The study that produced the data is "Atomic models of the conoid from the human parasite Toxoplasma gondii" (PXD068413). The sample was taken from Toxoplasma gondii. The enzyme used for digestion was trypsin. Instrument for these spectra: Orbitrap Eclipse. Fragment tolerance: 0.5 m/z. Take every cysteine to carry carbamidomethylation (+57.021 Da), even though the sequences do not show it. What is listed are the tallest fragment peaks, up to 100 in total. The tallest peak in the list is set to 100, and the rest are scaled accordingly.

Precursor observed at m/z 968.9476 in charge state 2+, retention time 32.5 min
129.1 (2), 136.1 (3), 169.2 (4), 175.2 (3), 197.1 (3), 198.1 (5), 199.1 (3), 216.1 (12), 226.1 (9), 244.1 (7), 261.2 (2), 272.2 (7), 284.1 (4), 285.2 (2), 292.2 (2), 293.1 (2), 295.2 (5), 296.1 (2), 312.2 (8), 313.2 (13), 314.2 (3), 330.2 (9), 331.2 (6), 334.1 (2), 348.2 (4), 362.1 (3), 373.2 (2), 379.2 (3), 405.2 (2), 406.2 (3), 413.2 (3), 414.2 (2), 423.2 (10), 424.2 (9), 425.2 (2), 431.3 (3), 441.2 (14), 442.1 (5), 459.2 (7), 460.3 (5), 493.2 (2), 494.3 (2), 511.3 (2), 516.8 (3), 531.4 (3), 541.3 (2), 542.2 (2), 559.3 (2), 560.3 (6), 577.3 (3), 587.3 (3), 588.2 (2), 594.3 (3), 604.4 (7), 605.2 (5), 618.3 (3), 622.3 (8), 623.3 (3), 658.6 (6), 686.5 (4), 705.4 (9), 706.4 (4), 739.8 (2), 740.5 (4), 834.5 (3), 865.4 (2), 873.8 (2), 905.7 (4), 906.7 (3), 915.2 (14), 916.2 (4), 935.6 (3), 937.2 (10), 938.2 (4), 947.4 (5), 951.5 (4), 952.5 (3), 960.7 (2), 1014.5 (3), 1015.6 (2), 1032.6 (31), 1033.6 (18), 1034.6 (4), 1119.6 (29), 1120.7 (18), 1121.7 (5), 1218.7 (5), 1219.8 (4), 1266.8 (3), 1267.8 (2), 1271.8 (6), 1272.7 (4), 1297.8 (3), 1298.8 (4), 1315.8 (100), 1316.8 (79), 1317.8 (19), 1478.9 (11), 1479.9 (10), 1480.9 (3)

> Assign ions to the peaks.
y1 = 175.2, y2 = 272.2, y3 = 373.2, y4 = 460.3, y5 = 531.4, y6 = 618.3, y7 = 705.4, y8 = 834.5, y9 = 935.6, y10 = 1032.6, y10++ = 516.8, y11 = 1119.6, y11++ = 560.3, y12 = 1218.7, y13 = 1315.8, y14 = 1478.9, b2 = 244.1, b3 = 331.2, b4 = 459.2, b5 = 622.3, y10-H2O = 1014.5, b2-H2O = 226.1, b3-H2O = 313.2, b4-H2O = 441.2, b5-H2O = 604.4, a2 = 216.1, a4 = 431.3, a5 = 594.3, Imm-Y = 136.1, b5 M+1 = 623.3, y7 M+1 = 706.4, y10 M+1 = 1033.6, y11 M+1 = 1120.7, y12 M+1 = 1219.8, y13 M+1 = 1316.8, y14 M+1 = 1479.9

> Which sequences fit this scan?
#1 ENSQYPVSPTESSASTPR: 99%

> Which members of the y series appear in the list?
y1, y2, y3, y4, y5, y6, y7, y8, y9, y10, y11, y12, y13 and y14.

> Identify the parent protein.
non-specific serine/threonine protein kinase (CDPK6, S8EQY1), residues 780 to 797.

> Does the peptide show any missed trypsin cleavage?
No site was missed.

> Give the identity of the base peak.
It is y13 at m/z 1315.8: the last 13 residues (PVSPTESSASTPR), charge 1+.